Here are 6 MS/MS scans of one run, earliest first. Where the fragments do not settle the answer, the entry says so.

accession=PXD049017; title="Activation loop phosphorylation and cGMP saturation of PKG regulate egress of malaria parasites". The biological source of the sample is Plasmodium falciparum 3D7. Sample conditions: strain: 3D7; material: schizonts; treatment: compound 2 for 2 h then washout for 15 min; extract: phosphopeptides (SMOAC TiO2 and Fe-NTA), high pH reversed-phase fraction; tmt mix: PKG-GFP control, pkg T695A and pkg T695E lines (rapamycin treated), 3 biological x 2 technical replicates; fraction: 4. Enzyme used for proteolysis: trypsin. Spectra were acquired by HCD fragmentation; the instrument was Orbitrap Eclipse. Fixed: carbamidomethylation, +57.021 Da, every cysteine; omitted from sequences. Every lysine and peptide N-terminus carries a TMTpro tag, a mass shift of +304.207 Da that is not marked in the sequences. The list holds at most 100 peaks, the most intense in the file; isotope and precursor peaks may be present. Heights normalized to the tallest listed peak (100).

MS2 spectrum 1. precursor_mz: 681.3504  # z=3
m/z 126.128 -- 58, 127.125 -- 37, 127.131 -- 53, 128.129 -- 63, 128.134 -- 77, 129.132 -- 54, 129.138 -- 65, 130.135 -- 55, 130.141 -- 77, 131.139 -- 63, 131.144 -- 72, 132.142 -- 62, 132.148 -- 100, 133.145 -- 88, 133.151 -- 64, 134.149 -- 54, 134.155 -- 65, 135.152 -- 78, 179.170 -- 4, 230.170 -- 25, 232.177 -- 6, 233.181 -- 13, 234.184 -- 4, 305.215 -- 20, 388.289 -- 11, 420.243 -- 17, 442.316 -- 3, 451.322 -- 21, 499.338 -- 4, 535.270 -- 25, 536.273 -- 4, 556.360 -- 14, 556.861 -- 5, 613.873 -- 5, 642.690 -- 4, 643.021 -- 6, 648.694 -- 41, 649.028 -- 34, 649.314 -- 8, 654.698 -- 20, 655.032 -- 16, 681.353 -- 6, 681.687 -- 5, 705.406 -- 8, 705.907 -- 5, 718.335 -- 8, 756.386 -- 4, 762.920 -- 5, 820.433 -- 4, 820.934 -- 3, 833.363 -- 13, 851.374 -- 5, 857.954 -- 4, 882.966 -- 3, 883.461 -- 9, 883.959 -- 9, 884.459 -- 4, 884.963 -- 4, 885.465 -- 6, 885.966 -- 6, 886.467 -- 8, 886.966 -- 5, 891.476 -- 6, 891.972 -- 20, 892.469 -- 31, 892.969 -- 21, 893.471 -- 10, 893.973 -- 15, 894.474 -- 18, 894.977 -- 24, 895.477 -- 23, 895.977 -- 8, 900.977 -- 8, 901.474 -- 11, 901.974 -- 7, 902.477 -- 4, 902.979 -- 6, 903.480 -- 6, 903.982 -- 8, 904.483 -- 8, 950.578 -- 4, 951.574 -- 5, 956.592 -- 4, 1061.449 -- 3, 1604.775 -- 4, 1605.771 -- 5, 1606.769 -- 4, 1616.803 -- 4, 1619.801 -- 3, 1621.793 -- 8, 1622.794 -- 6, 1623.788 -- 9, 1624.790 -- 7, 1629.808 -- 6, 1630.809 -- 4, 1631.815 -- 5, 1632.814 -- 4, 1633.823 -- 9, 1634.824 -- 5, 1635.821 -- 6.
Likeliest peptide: DDNS[Phospho]DNNKK
Match probability: 99%
PTMs: phosphorylation on S4; Calculated monoisotopic mass: 2041.0299 Da; Bond coverage: 8 of 8; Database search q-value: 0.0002
Ions assigned:
| m/z | ion |
|---|---|
| 132.148 | reporter ion |
| 133.145 | reporter ion |
| 135.152 | reporter ion |
| 128.134 | reporter ion |
| 130.141 | reporter ion |
| 131.144 | reporter ion |
| 129.138 | reporter ion |
| 134.155 | reporter ion |
| 133.151 | reporter ion |
| 128.129 | reporter ion |
| 131.139 | reporter ion |
| 132.142 | reporter ion |
| 126.128 | reporter ion |
| 130.135 | reporter ion |
| 134.149 | reporter ion |
| 129.132 | reporter ion |
| 127.131 | reporter ion |
| 648.694 | precursor-H3PO4 3+ |
| 127.125 | reporter ion |
| 649.028 | precursor-H3PO4 3+ M+1 |
| 535.270 | b2 |
| 451.322 | y1 |
| 305.215 | whole tag |
| 420.243 | b1 |
| 556.360 | y4 2+ |
| 833.363 | b5-H3PO4 |
| 705.406 | y7-H3PO4 2+ |
| 649.314 | b3 |
| 718.335 | b4-H3PO4 |
| 681.353 | precursor 3+ |
| 1605.771 | y8-NH3 |
| 762.920 | y8-H3PO4 2+ |
| 705.907 | y7-H3PO4 2+ M+1 |
| 556.861 | y4 2+ M+1 |
| 681.687 | precursor 3+ M+1 |
| 613.873 | y5 2+ |
| 1606.769 | y8-NH3 M+1 |
| 499.338 | y3 2+ |
| 536.273 | b2 M+1 |
| 442.316 | y2 2+ |
| 1061.449 | b7-H3PO4 |

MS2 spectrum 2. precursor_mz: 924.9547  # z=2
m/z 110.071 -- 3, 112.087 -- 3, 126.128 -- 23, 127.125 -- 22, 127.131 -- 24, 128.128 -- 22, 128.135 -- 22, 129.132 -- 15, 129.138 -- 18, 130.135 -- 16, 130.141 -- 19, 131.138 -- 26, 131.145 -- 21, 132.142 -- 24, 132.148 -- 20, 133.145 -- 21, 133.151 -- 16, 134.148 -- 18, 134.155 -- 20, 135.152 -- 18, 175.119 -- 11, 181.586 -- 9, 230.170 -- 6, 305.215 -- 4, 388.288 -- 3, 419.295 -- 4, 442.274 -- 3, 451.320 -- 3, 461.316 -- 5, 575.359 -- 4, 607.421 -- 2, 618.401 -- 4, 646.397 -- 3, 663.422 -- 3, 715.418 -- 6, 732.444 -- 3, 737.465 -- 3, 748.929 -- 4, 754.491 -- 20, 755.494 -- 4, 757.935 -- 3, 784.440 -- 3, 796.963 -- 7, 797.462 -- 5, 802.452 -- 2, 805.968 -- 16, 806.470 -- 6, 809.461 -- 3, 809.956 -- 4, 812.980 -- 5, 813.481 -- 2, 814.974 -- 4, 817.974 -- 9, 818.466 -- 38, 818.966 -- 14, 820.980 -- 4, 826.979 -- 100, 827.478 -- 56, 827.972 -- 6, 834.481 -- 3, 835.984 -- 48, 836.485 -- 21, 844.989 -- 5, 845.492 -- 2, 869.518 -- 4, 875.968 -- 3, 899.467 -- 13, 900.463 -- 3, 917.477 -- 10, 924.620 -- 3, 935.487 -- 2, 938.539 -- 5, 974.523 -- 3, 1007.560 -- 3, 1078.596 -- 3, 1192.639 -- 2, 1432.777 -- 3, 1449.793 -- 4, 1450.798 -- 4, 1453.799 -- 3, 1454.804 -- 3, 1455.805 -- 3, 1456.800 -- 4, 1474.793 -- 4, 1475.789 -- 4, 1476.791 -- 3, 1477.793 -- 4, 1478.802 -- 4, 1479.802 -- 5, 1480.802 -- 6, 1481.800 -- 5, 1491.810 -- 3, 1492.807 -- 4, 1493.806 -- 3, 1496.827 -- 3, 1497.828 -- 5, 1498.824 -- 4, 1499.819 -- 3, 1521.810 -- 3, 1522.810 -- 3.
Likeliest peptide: RNAS[Phospho]S[Phospho]DFKR
Match probability: 90%
PTMs: phosphorylation on S4 and phosphorylation on S5; Calculated monoisotopic mass: 1847.8942 Da; Bond coverage: 7 of 8; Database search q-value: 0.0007
Ions assigned:
| m/z | ion |
|---|---|
| 131.138 | reporter ion |
| 127.131 | reporter ion |
| 132.142 | reporter ion |
| 126.128 | reporter ion |
| 127.125 | reporter ion |
| 128.128 | reporter ion |
| 128.135 | reporter ion |
| 131.145 | reporter ion |
| 133.145 | reporter ion |
| 132.148 | reporter ion |
| 134.155 | reporter ion |
| 754.491 | y3 |
| 130.141 | reporter ion |
| 134.148 | reporter ion |
| 135.152 | reporter ion |
| 129.138 | reporter ion |
| 130.135 | reporter ion |
| 133.151 | reporter ion |
| 129.132 | reporter ion |
| 175.119 | y1 |
| 715.418 | b4-H3PO4 |
| 461.316 | b1 |
| 938.539 | y5-H3PO4 |
| 305.215 | whole tag |
| 755.494 | y3 M+1 |
| 575.359 | b2 |
| 618.401 | a3 |
| 869.518 | y4 |
| 737.465 | y3-NH3 |
| 646.397 | b3 |
| 875.968 | precursor-H3PO4 2+ |
| 112.087 | imm. R-NH3 |
| 607.421 | y2 |

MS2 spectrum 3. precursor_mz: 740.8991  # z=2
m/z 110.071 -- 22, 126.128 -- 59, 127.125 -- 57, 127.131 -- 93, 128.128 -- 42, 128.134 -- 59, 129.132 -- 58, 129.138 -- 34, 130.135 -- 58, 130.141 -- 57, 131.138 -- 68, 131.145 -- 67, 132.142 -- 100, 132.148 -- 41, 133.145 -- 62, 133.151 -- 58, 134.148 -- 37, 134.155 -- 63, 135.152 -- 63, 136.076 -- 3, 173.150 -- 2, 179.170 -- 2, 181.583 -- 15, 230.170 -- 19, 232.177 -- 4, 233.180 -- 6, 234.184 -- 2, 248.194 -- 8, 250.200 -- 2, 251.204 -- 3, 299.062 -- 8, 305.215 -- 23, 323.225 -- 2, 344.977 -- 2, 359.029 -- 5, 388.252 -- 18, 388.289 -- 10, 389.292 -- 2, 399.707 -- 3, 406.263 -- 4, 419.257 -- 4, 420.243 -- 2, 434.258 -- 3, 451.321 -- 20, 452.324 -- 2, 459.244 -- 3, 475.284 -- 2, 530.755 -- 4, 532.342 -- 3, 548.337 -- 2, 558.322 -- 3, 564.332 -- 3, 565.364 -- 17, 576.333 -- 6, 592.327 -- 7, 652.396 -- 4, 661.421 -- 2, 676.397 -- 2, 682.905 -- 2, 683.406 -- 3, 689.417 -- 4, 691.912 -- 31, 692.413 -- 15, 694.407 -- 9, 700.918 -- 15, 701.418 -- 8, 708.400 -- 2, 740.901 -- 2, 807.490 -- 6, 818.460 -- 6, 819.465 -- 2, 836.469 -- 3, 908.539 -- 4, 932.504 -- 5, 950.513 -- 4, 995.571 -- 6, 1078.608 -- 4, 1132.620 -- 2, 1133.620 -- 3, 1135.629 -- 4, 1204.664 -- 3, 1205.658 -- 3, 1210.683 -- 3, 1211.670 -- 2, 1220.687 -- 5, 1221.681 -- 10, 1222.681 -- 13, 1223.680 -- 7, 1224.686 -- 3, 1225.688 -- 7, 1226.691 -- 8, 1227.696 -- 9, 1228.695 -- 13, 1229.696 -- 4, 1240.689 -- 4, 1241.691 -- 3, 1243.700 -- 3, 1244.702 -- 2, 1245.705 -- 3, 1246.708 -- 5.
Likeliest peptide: TS[Phospho]TLENK
Match probability: 40%
Next best: T[Phospho]STLENK 35%; TST[Phospho]LENK 20%
Ions assigned (best match):
| m/z | ion |
|---|---|
| 132.142 | reporter ion |
| 127.131 | reporter ion |
| 131.138 | reporter ion |
| 131.145 | reporter ion |
| 134.155 | reporter ion |
| 135.152 | reporter ion |
| 133.145 | reporter ion |
| 126.128 | reporter ion |
| 128.134 | reporter ion |
| 129.132 | reporter ion |
| 133.151 | reporter ion |
| 130.135 | reporter ion |
| 127.125 | reporter ion |
| 130.141 | reporter ion |
| 128.128 | reporter ion |
| 132.148 | reporter ion |
| 134.148 | reporter ion |
| 129.138 | reporter ion |
| 691.912 | precursor-H3PO4 2+ |
| 305.215 | whole tag |
| 451.321 | y1 |
| 565.364 | y2 |
| 692.413 | precursor-H3PO4 2+ M+1 |
| 694.407 | y3 |
| 818.460 | b5-H3PO4 |
| 807.490 | y4 |
| 576.333 | b3-H3PO4 |
| 932.504 | b6-H3PO4 |
| 908.539 | y5 |
| 406.263 | b1 |
| 689.417 | b4-H3PO4 |
| 475.284 | b2-H3PO4 |
| 740.901 | precursor 2+ |
| 452.324 | y1 M+1 |
| 548.337 | y2-NH3 |
| 819.465 | b5-H3PO4 M+1 |
| 676.397 | y3-H2O |

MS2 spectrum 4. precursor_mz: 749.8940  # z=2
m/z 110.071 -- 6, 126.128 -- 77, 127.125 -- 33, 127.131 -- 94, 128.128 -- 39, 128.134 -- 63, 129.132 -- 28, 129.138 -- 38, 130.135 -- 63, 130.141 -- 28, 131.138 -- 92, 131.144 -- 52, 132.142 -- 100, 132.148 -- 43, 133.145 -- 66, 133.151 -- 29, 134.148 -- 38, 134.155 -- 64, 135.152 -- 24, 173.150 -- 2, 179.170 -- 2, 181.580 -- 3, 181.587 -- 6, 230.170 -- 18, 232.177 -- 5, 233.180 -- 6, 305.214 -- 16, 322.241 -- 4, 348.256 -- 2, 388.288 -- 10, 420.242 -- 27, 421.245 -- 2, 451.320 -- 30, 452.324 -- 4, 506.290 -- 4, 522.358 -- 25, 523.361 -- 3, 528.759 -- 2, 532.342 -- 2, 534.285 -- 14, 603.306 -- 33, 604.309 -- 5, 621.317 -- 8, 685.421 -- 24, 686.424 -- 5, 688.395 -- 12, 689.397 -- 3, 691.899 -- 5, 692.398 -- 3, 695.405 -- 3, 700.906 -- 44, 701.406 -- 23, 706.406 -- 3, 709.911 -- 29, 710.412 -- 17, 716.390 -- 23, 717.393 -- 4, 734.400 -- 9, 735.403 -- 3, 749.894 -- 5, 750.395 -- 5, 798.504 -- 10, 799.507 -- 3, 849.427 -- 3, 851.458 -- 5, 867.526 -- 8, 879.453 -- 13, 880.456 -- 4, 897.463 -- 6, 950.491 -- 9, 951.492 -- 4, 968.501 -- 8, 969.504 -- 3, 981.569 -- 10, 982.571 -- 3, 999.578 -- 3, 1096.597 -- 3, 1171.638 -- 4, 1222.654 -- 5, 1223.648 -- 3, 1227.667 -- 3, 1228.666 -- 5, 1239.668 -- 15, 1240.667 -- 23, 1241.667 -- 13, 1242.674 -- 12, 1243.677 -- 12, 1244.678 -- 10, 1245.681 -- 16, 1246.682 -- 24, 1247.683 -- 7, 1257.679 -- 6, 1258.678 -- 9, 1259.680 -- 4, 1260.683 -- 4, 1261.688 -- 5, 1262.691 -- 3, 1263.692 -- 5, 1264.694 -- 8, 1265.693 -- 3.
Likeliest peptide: DNS[Phospho]IYAK
Match probability: 99%
PTMs: phosphorylation on S3; Calculated monoisotopic mass: 1497.7726 Da; Bond coverage: 6 of 6
Ions assigned:
| m/z | ion |
|---|---|
| 132.142 | reporter ion |
| 127.131 | reporter ion |
| 131.138 | reporter ion |
| 126.128 | reporter ion |
| 133.145 | reporter ion |
| 134.155 | reporter ion |
| 130.135 | reporter ion |
| 128.134 | reporter ion |
| 131.144 | reporter ion |
| 700.906 | precursor-H3PO4 2+ |
| 132.148 | reporter ion |
| 128.128 | reporter ion |
| 129.138 | reporter ion |
| 134.148 | reporter ion |
| 603.306 | b3-H3PO4 |
| 127.125 | reporter ion |
| 451.320 | y1 |
| 133.151 | reporter ion |
| 130.141 | reporter ion |
| 129.132 | reporter ion |
| 420.242 | b1 |
| 522.358 | y2 |
| 685.421 | y3 |
| 135.152 | reporter ion |
| 701.406 | precursor-H3PO4 2+ M+1 |
| 716.390 | b4-H3PO4 |
| 305.214 | whole tag |
| 534.285 | b2 |
| 879.453 | b5-H3PO4 |
| 981.569 | y6-H3PO4 |
| 798.504 | y4 |
| 950.491 | b6-H3PO4 |
| 867.526 | y5-H3PO4 |
| 750.395 | precursor 2+ M+1 |
| 686.424 | y3 M+1 |
| 749.894 | precursor 2+ |
| 604.309 | b3-H3PO4 M+1 |
| 452.324 | y1 M+1 |
| 506.290 | a2 |
| 717.393 | b4-H3PO4 M+1 |
| 880.456 | b5-H3PO4 M+1 |
| 951.492 | b6-H3PO4 M+1 |
| 982.571 | y6-H3PO4 M+1 |
| 523.361 | y2 M+1 |
| 799.507 | y4 M+1 |
| 421.245 | b1 M+1 |

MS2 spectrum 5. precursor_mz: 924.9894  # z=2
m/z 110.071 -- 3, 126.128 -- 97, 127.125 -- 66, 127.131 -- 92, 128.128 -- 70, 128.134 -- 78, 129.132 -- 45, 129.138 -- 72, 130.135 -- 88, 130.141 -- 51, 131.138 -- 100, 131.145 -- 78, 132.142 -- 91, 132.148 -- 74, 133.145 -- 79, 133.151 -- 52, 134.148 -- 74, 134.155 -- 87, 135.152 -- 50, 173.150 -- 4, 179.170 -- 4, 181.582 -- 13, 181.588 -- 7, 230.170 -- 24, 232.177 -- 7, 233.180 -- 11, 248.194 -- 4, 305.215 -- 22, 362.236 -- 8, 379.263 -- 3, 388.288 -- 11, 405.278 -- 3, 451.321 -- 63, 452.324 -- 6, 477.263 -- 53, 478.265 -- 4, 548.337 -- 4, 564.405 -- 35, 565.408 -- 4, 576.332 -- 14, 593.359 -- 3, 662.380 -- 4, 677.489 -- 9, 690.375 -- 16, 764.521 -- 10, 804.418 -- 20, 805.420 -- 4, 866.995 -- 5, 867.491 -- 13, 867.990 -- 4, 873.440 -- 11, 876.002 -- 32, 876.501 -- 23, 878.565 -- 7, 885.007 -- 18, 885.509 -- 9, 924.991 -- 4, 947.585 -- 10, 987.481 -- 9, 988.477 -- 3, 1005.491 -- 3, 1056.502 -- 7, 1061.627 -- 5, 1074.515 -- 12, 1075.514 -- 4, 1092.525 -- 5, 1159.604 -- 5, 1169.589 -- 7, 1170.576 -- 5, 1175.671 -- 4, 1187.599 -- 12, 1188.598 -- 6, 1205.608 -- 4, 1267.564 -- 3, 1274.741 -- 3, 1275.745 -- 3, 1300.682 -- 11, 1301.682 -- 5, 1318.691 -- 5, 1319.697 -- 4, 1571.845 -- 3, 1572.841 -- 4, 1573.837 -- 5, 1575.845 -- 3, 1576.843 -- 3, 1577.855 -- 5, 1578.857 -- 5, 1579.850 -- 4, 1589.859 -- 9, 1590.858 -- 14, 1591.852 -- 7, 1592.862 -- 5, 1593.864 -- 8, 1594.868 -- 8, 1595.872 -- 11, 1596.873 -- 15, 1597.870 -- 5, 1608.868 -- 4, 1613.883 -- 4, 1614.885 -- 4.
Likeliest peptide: GDVNNS[Phospho]NSIIK
Match probability: 99%
PTMs: phosphorylation on S6; Calculated monoisotopic mass: 1847.9639 Da; Bond coverage: 10 of 10; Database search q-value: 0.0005
Ions assigned:
| m/z | ion |
|---|---|
| 131.138 | reporter ion |
| 126.128 | reporter ion |
| 127.131 | reporter ion |
| 132.142 | reporter ion |
| 130.135 | reporter ion |
| 134.155 | reporter ion |
| 133.145 | reporter ion |
| 128.134 | reporter ion |
| 131.145 | reporter ion |
| 134.148 | reporter ion |
| 132.148 | reporter ion |
| 129.138 | reporter ion |
| 128.128 | reporter ion |
| 127.125 | reporter ion |
| 451.321 | y1 |
| 477.263 | b2 |
| 133.151 | reporter ion |
| 130.141 | reporter ion |
| 135.152 | reporter ion |
| 129.132 | reporter ion |
| 564.405 | y2 |
| 876.002 | precursor-H3PO4 2+ |
| 876.501 | precursor-H3PO4 2+ M+1 |
| 305.215 | whole tag |
| 804.418 | b5 |
| 690.375 | b4 |
| 576.332 | b3 |
| 1074.515 | b8-H3PO4 |
| 1187.599 | b9-H3PO4 |
| 1300.682 | b10-H3PO4 |
| 873.440 | b6-H3PO4 |
| 947.585 | y6-H3PO4 |
| 764.521 | y4 |
| 677.489 | y3 |
| 987.481 | b7-H3PO4 |
| 362.236 | b1 |
| 878.565 | y5 |
| 452.324 | y1 M+1 |
| 1188.598 | b9-H3PO4 M+1 |
| 1061.627 | y7-H3PO4 |
| 1159.604 | y7 |
| 1301.682 | b10-H3PO4 M+1 |
| 548.337 | a3 |
| 924.991 | precursor 2+ |
| 1075.514 | b8-H3PO4 M+1 |
| 1175.671 | y8-H3PO4 |
| 662.380 | a4 |
| 565.408 | y2 M+1 |
| 478.265 | b2 M+1 |
| 805.420 | b5 M+1 |
| 1274.741 | y9-H3PO4 |
| 988.477 | b7-H3PO4 M+1 |
| 1275.745 | y9-H3PO4 M+1 |
| 1267.564 | b9-H2O |

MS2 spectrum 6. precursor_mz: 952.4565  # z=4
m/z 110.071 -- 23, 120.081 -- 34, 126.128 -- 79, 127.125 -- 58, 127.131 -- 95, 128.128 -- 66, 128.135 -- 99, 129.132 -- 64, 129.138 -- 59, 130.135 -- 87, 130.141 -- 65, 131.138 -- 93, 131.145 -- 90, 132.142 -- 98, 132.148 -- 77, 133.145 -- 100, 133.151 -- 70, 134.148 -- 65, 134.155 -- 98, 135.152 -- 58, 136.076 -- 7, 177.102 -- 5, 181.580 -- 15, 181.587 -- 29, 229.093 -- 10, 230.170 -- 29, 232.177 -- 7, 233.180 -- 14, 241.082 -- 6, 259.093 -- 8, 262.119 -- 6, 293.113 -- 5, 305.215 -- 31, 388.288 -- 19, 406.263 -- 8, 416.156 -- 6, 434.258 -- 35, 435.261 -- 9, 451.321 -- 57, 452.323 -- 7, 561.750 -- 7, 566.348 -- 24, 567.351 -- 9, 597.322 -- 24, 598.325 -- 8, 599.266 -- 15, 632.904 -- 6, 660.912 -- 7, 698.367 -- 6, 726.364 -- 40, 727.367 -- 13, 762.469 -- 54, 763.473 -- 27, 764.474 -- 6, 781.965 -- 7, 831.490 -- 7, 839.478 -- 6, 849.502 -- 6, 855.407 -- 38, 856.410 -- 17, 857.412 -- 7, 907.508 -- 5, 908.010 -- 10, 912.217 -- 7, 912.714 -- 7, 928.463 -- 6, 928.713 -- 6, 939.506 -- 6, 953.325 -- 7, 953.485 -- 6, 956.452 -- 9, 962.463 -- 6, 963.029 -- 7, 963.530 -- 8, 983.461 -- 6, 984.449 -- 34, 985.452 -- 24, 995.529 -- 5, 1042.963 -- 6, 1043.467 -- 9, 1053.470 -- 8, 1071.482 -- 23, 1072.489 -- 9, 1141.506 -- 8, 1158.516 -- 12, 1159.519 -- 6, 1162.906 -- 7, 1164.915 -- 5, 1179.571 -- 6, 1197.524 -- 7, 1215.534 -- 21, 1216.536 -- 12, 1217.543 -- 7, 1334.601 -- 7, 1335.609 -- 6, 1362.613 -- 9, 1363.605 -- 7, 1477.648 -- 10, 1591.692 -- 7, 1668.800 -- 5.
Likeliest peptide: EYEEESSGFNNIQHDNTM[Oxidation]KS[Phospho]PVDK
Match probability: 70%
Next best: EYEEESSGFNNIQHDNT[Phospho]M[Oxidation]KSPVDK 25%
Ions assigned (best match):
| m/z | ion |
|---|---|
| 133.145 | reporter ion |
| 128.135 | reporter ion |
| 132.142 | reporter ion |
| 134.155 | reporter ion |
| 127.131 | reporter ion |
| 131.138 | reporter ion |
| 131.145 | reporter ion |
| 130.135 | reporter ion |
| 126.128 | reporter ion |
| 132.148 | reporter ion |
| 133.151 | reporter ion |
| 128.128 | reporter ion |
| 134.148 | reporter ion |
| 130.141 | reporter ion |
| 129.132 | reporter ion |
| 129.138 | reporter ion |
| 135.152 | reporter ion |
| 127.125 | reporter ion |
| 451.321 | y1 |
| 762.469 | y4 |
| 726.364 | b3 |
| 855.407 | b4 |
| 434.258 | b1 |
| 984.449 | b5 |
| 120.081 | imm. F |
| 305.215 | whole tag |
| 763.473 | y4 M+1 |
| 566.348 | y2 |
| 985.452 | b5 M+1 |
| 597.322 | b2 |
| 110.071 | imm. H |
| 1071.482 | b6 |
| 1215.534 | b8 |
| 856.410 | b4 M+1 |
| 727.367 | b3 M+1 |
| 1216.536 | b8 M+1 |
| 1158.516 | b7 |
| 229.093 | int NN |
| 1072.489 | b6 M+1 |
| 1362.613 | b9 |
| 567.351 | y2 M+1 |
| 435.261 | b1 M+1 |
| 956.452 | a5 |
| 259.093 | int EE |
| 406.263 | a1 |
| 1053.470 | b6-H2O |
| 598.325 | b2 M+1 |
| 1141.506 | b17-NH3 2+ |
| 831.490 | y5-H3PO4 |
| 1217.543 | b8 M+2 |
| 136.076 | imm. Y |
| 1363.605 | b9 M+1 |
| 1334.601 | a9 |
| 857.412 | b4 M+2 |
| 1197.524 | b8-H2O |
| 452.323 | y1 M+1 |
| 939.506 | y11-H3PO4 2+ |
| 764.474 | y4 M+2 |
| 1335.609 | a9 M+1 |
| 262.119 | int FN |
| 698.367 | a3 |
| 1159.519 | b7 M+1 |
| 241.082 | int EE-H2O |
| 293.113 | int YE |